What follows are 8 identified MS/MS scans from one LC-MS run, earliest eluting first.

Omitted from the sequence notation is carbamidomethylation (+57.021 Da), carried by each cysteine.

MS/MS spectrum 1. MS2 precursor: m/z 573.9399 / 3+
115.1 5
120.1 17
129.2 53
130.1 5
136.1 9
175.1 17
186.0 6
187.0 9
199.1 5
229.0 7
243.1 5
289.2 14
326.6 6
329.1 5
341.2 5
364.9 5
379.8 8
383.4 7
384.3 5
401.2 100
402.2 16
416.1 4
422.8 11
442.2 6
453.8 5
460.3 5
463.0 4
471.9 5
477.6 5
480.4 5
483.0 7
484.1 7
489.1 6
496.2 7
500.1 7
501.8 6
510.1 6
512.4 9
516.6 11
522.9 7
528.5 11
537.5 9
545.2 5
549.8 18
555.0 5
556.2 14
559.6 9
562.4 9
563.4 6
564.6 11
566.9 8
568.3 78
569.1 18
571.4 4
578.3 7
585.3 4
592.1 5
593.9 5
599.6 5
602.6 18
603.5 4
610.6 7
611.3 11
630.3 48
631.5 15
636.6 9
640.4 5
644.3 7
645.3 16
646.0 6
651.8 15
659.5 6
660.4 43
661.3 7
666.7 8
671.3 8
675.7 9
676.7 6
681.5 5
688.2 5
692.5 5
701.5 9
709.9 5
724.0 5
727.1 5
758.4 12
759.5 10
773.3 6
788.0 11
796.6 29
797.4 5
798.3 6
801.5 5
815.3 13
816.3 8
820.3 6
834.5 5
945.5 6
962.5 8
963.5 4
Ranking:
  KGGQESGGNFKNDPER [99%]
Monoisotopic mass: 1718.7972 Da | Share of listed intensity explained: 42% | Bond coverage: 11 of 15 | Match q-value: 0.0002 | Precursor neutral mass: 1718.798 Da
Labelled peaks:
imm. F 120.1
y1 175.1
b3 243.1
y3 401.2
y3 13C 402.2
y14+++ 512.4
precursor-H2O+++ 568.3
y5 630.3
y5 13C 631.5
b7 644.3
b13++ 660.4
y12++ 675.7
b8 701.5
y6 758.4
b15++ 773.3
y15++ 796.6
b9 815.3
b9 13C 816.3
b10 962.5
b10 13C 963.5

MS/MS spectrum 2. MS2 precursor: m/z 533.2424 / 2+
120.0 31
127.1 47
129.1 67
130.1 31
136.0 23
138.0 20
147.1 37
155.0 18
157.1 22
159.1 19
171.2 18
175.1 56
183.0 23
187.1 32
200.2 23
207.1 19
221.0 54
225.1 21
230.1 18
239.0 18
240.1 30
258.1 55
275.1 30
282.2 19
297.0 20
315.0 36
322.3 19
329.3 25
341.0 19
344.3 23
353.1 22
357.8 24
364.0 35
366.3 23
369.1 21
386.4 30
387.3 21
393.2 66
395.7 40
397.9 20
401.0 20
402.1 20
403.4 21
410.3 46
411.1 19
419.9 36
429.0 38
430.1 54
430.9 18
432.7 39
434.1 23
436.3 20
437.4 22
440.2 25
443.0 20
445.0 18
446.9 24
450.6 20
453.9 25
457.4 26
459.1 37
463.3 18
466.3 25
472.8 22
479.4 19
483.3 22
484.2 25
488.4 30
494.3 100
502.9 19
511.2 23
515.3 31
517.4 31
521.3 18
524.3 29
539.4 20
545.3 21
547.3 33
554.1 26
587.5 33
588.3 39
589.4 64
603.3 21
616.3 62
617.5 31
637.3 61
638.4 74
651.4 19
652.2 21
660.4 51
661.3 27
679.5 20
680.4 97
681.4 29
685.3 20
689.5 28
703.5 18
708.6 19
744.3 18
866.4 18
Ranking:
  AGEQWTAM(ox)R [99%]
Monoisotopic mass: 1064.4709 Da | Share of listed intensity explained: 21% | Bond coverage: 7 of 8 | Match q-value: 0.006 | Precursor neutral mass: 1064.470 Da
Labelled peaks:
b2 129.1
y1-H2O 157.1
imm. W 159.1
y1 175.1
a3 230.1
b3-H2O 240.1
b3 258.1
y2 322.3
y3 393.2
y4 494.3
precursor-H2O++ 524.3
y5 680.4
y5 13C 681.4
b7 744.3

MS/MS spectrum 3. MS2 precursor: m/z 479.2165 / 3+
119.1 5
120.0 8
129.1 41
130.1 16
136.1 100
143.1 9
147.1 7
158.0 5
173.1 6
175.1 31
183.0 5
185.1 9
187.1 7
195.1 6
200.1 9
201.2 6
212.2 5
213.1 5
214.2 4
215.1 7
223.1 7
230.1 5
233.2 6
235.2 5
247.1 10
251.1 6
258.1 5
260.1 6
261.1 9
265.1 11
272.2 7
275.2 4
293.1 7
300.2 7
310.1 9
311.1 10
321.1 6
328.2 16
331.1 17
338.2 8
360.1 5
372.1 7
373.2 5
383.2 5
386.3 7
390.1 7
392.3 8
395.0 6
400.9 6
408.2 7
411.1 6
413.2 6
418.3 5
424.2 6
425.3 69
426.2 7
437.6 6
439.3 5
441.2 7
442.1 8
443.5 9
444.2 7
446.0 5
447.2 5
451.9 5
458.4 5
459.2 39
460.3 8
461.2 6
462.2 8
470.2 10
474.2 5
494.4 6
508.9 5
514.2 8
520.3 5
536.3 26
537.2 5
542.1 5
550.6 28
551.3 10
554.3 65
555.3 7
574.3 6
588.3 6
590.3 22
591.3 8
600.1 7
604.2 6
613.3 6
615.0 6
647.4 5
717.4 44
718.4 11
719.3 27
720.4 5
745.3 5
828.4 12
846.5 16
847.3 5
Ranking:
  KAQMMEYESYR [99%]
Monoisotopic mass: 1434.6272 Da | Share of listed intensity explained: 50% | Bond coverage: 9 of 10 | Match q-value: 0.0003 | Precursor neutral mass: 1434.628 Da
Labelled peaks:
imm. Y 136.1
y1 175.1
b2 200.1
a3 300.2
b3-H2O 310.1
b3-NH3 311.1
b3 328.2
y2 338.2
y3 425.3
y3 13C 426.2
b4 459.2
b4 13C 460.3
y4-H2O 536.3
y4 554.3
y4 13C 555.3
b5 590.3
b5 13C 591.3
y5 717.4
y5 13C 718.4
b6 719.3
b6 13C 720.4
y6-H2O 828.4
y6 846.5
y6 13C 847.3

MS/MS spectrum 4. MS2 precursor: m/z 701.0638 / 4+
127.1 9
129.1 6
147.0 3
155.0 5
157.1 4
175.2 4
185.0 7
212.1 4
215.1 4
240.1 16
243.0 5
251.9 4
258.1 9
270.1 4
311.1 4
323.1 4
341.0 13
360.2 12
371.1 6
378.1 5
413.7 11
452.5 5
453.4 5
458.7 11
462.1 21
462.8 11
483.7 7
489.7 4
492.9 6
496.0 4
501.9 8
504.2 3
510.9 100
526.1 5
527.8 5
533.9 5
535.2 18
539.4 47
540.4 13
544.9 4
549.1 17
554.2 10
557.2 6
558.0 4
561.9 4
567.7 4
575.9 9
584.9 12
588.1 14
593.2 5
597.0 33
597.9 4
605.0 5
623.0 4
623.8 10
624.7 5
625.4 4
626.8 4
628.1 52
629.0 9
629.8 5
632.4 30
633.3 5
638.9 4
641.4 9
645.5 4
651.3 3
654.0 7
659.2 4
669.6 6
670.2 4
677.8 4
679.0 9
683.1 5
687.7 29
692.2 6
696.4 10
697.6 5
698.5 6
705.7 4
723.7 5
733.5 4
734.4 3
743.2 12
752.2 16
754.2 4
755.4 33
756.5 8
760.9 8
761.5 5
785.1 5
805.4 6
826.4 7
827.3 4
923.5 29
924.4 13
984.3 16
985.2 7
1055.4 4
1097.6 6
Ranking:
  TEADHAEDDIAIEQADGPPAGGSGHGGAR [99%]
Monoisotopic mass: 2800.2285 Da | Share of listed intensity explained: 43% | Bond coverage: 17 of 28 | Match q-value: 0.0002 | Precursor neutral mass: 2800.226 Da
Labelled peaks:
y1 175.2
y4 360.2
y10++ 413.7
y12++ 510.9
y13++ 539.4
b10++ 549.1
y6 or b5 554.2
b11++ 584.9
y14++ 597.0
b6 625.4
y15++ 632.4
y7 641.4
y16++ 696.4
y8 698.5
b7 754.2
y9 755.4
y9 13C 756.5
y10 826.4
y10 13C 827.3
y11 923.5
y11 13C 924.4
b9 984.3
b9 13C 985.2

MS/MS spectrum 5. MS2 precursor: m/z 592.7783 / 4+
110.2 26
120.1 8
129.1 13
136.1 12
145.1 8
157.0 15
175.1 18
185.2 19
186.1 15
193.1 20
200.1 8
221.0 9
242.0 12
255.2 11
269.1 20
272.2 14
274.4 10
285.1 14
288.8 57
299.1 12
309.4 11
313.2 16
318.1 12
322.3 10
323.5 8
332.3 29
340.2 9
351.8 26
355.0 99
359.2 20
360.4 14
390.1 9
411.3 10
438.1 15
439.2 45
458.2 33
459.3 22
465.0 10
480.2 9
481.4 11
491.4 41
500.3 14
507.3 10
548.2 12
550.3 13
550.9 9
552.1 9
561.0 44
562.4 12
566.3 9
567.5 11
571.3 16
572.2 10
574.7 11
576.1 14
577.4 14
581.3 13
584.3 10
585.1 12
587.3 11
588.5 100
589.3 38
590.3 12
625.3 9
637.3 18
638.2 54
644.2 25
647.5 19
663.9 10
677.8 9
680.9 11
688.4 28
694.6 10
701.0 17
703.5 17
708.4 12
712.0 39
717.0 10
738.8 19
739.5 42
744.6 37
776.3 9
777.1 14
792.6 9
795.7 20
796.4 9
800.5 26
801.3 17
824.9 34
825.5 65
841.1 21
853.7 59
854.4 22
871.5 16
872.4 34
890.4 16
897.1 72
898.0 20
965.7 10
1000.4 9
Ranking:
  HMAVHSGPEGGRDSFDVMVSPR [99%]
Monoisotopic mass: 2367.0848 Da | Share of listed intensity explained: 35% | Bond coverage: 15 of 21 | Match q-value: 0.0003 | Precursor neutral mass: 2367.084 Da
Labelled peaks:
imm. F 120.1
y1 175.1
b2 269.1
y2 272.2
b5++ 288.8
b6++ 332.3
b3 340.2
y3 359.2
b4 439.2
y4 458.2
b16+++ 561.0
precursor-H2O++++ 588.5
y6 688.4
y13++ 712.0
y21+++ 744.6
y14++ 776.3
y15++ 824.9
b16++ 841.1
y16++ 853.7
b17++ 890.4
y17++ 897.1
y18++ 965.7

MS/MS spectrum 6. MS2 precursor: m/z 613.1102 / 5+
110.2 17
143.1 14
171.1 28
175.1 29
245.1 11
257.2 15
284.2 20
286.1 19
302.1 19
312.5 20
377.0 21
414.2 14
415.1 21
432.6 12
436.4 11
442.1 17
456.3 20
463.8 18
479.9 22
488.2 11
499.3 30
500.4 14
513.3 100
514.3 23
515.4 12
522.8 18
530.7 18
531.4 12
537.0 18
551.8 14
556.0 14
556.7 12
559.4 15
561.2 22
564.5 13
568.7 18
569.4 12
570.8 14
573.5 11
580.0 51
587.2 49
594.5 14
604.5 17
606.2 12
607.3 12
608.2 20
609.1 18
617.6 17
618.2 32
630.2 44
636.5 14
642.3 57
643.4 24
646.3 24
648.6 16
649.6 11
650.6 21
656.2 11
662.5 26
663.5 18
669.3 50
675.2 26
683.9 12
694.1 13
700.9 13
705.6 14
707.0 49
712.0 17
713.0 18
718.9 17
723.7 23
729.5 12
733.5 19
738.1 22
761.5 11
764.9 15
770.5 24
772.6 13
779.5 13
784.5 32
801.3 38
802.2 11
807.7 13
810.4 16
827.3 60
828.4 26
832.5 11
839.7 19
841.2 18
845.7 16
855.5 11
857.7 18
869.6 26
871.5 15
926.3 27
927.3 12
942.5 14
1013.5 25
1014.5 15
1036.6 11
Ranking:
  LGDELGGHIVTGHVDGVGHVVSVGQEGGSHR [99%]
Monoisotopic mass: 3060.5126 Da | Share of listed intensity explained: 25% | Bond coverage: 9 of 30 | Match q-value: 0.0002 | Precursor neutral mass: 3060.515 Da
Labelled peaks:
imm. H 110.2
a2 143.1
b2 171.1
y1 175.1
b3 286.1
b4 415.1
y4 456.3
y5 513.3
y5 13C 514.3
y6 or b7 642.3
y7 or b16-H2O++ 770.5
b16++ or b8 779.5
y8 827.3
y8 13C 828.4
b18++ 857.7
y10 1013.5
y10 13C 1014.5

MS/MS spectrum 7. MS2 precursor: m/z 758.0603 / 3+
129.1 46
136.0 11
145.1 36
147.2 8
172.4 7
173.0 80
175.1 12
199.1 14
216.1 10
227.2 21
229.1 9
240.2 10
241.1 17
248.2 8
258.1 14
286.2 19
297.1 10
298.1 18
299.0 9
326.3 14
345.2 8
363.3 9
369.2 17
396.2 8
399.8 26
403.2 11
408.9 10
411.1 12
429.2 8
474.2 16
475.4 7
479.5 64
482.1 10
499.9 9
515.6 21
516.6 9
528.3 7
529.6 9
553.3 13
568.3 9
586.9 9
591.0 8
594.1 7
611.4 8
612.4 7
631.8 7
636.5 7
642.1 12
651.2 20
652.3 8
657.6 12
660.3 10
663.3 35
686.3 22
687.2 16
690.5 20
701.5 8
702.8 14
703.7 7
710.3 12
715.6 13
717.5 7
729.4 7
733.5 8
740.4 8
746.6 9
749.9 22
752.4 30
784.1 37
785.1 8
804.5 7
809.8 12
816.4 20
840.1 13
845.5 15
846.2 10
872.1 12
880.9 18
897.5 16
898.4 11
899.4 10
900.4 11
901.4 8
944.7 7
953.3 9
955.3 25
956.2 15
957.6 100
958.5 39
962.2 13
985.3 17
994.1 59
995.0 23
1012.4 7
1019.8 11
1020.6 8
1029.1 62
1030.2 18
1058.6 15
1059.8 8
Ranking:
  TALPEAAAQTM(ox)LTPGIHAAYTK [99%]
Monoisotopic mass: 2271.1569 Da | Share of listed intensity explained: 42% | Bond coverage: 13 of 21 | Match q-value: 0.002 | Precursor neutral mass: 2271.159 Da
Labelled peaks:
y1-H2O 129.1
imm. Y 136.0
a2 145.1
y1 147.2
b2 173.0
y2 248.2
a3 258.1
b3 286.2
y3 411.1
y9++ 479.5
y4 482.1
y5 553.3
b7-H2O 636.5
y19+++ 663.3
y6 690.5
y13-H2O++ 701.5
y13++ 710.3
precursor-H2O+++ 752.4
y16++ 845.5
y17++ 880.9
y9 957.6
y9 13C 958.5
y19++ 994.1
y10 1058.6
y10 13C 1059.8

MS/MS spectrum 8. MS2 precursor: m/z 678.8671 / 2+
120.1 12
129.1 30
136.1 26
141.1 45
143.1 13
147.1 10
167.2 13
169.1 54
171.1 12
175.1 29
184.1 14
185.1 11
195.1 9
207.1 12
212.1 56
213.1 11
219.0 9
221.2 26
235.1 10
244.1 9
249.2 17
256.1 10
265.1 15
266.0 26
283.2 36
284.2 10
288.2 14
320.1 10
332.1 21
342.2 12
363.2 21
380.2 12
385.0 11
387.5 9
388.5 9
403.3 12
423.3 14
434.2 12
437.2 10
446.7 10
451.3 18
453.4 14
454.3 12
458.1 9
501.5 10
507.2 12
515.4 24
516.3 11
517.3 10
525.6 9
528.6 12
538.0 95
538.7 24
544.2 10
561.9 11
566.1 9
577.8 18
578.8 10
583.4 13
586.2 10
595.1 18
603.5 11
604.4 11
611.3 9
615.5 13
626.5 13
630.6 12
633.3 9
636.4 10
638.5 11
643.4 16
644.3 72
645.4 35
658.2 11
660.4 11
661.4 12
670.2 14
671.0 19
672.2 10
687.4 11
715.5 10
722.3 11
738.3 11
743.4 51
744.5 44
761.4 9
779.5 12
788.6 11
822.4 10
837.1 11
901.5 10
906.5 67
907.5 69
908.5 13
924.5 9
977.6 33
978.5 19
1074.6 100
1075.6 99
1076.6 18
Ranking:
  APNPAYVEQVLR [99%]
Monoisotopic mass: 1355.7197 Da | Share of listed intensity explained: 42% | Bond coverage: 9 of 11 | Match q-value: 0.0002 | Precursor neutral mass: 1355.720 Da
Labelled peaks:
imm. Y 136.1
a2 141.1
b2 169.1
y1 175.1
b3-H2O 265.1
b3-NH3 266.0
b3 283.2
y2 288.2
b4-NH3 363.2
b4 380.2
a5 423.3
b5-NH3 434.2
b5 451.3
y4 515.4
y4 13C 516.3
y9++ 538.0
y5 644.3
y5 13C 645.4
y6 743.4
y7 906.5
y8 977.6
y8 13C 978.5
y9 1074.6

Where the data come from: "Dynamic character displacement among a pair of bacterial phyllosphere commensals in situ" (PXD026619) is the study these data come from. Organisms in this study: Rhizobium sp. Leaf68 and Sphingomonas sp. Leaf257. Two leaf commensal bacteria, Sphingomonas Leaf257 and Rhizobium Leaf68, were recovered from Arabidopsis phyllosphere after mono- or co-colonization and their proteomes compared. Growth on agar served as a reference to in planta conditions. The aim was to test whether co-occurrence shifts proteome allocation. Proteins were digested with trypsin. Instrument: Orbitrap Fusion (fragmentation by HCD). Fragment tolerance: 0.5 m/z.